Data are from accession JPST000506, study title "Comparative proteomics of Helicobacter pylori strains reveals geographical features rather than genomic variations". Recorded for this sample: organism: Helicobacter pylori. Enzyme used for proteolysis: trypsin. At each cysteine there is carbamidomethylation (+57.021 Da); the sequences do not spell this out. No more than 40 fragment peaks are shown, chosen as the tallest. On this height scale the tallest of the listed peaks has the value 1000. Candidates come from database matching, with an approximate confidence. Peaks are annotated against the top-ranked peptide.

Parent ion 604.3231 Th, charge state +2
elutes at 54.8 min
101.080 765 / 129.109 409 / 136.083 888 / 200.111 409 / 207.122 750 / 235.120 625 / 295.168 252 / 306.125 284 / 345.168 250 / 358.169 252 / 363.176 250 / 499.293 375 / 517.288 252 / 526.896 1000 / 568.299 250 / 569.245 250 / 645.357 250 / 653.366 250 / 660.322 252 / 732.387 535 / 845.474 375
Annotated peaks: 517.288 y4; 645.357 y5 +Q; 732.387 y6 +S; 845.474 y7 +I; 499.293 y4-H2O
Top hit: YAQISQEIQK [0.90]
Molecular formula: C53H86N14O18; Error: +6.0 ppm; Explained intensity: 20%; Bonds covered: 4 of 9; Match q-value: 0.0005